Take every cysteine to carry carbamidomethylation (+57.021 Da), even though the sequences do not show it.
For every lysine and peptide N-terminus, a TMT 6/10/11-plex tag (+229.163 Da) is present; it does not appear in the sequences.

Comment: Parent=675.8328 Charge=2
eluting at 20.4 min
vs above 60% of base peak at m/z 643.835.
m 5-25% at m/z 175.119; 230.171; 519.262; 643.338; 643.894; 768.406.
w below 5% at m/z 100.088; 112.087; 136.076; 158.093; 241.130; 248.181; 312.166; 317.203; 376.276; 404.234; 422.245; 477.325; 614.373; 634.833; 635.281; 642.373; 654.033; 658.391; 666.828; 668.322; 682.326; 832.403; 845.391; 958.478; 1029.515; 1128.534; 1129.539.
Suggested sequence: SSN(+0.98)YYLAM(+15.99)R
Confidence: secure
Mods: deamidation on N3 and oxidation on M8
Calculated mass: 1349.6488 Da
Bond coverage: 8 of 8
Protein's organism: Oceanidesulfovibrio marinus
Observed mass: 1349.651 Da
Interpreted peaks: 112.087 immonium R-NH3, 136.076 immonium Y, 158.093 y1-NH3, 175.119 y1, 230.171 intact tag, 317.203 b1, 404.234 b2, 519.262 b3, 643.835 precursor-CH4SO 2+, 666.828 precursor-H2O 2+, 682.326 b4, 768.406 y6-CH4SO, 832.403 y6, 845.391 b5, 958.478 b6, 1029.515 b7

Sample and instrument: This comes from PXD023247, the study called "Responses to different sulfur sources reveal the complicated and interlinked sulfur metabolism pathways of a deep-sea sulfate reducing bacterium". Taxonomy: Oceanidesulfovibrio marinus. Conditions of this sample: run type: fraction series; strain: CS1; material: cells. Enzyme: trypsin. Acquisition details: instrument Q Exactive Plus, fragmentation HCD.